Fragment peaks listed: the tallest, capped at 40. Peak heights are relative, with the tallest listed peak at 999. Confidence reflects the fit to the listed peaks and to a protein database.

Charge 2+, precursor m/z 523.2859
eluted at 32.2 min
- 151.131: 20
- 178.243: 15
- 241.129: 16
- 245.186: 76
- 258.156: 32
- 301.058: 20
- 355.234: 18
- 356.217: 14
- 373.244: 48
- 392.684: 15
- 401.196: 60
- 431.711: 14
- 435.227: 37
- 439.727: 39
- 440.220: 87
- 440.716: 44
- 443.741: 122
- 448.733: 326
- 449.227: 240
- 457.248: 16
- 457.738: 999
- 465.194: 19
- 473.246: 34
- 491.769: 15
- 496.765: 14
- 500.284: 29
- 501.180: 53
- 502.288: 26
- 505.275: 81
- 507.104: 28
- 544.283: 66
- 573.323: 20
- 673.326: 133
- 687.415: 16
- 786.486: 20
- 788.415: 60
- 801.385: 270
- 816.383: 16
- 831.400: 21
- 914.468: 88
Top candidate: TRSQAEQLL
Match probability: 0.99
Chemical formula: C43H76N14O16; Calculated mass: 1044.5564 Da; Matched intensity: 78%; Bonds covered: 6 of 8; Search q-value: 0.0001; Protein match: Tyrosine-protein kinase BTK (BTK, Q06187); Species: Homo sapiens; Neutral mass: 1044.557 Da
Explained peaks: 241.13 -> b2-NH3, 245.19 -> y2, 258.16 -> b2, 355.23 -> y3-H2O, 356.22 -> y3-NH3, 373.24 -> y3, 392.68 -> b7-NH3 2+, 401.20 -> b7 2+, 448.73 -> b8-H2O 2+, 449.23 -> b8-NH3 2+, 457.74 -> b8 2+, 473.25 -> b4, 502.29 -> y4, 544.28 -> b5, 573.32 -> y5, 673.33 -> b6, 788.42 -> y7, 801.39 -> b7, 914.47 -> b8

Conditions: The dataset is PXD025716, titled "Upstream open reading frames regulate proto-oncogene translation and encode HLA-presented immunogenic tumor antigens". Sampled organism(s): Homo sapiens. Sample details: material: CD34-enriched hematopoietic progenitor cells from mobilized blood; clinical group: benign (no hematological malignancy); extract: HLA class I peptides (W6/32 immunoaffinity); method: nano-LC-MS/MS, Orbitrap Fusion Lumos, CID, positive. Digestion: none; peptides measured without protease treatment. Fragmentation used: CID.